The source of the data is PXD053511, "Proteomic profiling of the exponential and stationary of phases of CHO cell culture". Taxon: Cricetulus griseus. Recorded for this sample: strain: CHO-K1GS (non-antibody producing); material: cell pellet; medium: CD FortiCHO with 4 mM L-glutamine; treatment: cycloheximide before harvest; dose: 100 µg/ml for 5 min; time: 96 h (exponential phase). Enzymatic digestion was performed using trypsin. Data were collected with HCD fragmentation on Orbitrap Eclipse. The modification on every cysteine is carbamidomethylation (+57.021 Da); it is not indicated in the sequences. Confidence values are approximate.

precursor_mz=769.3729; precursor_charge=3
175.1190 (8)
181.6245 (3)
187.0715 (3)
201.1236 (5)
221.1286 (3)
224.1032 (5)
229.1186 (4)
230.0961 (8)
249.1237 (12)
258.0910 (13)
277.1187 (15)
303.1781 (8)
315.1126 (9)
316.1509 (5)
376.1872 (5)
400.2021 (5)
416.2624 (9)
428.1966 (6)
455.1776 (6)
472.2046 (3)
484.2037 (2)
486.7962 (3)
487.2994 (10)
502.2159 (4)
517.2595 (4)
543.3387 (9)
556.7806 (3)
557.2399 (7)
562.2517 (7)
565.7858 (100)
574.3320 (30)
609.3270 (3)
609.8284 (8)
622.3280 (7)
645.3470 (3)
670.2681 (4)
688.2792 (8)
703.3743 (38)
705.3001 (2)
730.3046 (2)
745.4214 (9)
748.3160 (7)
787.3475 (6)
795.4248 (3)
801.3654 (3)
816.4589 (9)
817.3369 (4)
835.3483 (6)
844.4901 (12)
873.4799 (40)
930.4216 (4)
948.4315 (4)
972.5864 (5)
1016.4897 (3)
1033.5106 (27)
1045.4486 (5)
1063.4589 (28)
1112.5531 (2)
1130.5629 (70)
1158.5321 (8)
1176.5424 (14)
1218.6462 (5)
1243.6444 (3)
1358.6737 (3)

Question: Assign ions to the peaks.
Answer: 175.1190 y1 +R, 303.1781 y2 +Q, 416.2624 y3 +I, 487.2994 y4 +A, 574.3320 y5 +S, 703.3743 y6 +E, 816.4589 y7 +L, 873.4799 y8 +G, 1033.5106 y9 +C, 517.2595 y9(2+), 1130.5629 y10 +P, 565.7858 y10(2+), 1243.6444 y11 +L, 622.3280 y11(2+), 1358.6737 y12 +D, 277.1187 b2 +FE, 376.1872 b3 +V, 562.2517 b5 +GE, 748.3160 b7 +GE, 835.3483 b8 +S, 948.4315 b9 +L, 1063.4589 b10 +D, 1176.5424 b11 +L, 1016.4897 y9-NH3, 1112.5531 y10-H2O, 556.7806 y10-H2O(2+), 730.3046 b7-H2O, 817.3369 b8-H2O, 930.4216 b9-H2O, 1045.4486 b10-H2O, 1158.5321 b11-H2O, 249.1237 a2, 187.0715 internal GE, 201.1236 internal SL, 229.1186 internal EV, 230.0961 internal PC-CO, 258.0910 internal PC, 315.1126 internal PCG, 316.1509 internal SLD, 428.1966 internal LPCG, 557.2399 internal PCGLE

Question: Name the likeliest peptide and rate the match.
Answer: FEVGEGESLDLPCGLESAIQR
Reliability: 99%

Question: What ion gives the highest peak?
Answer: The m/z 565.7858 peak is y10(2+), meaning the last 10 residues (PCGLESAIQR), charge 2+.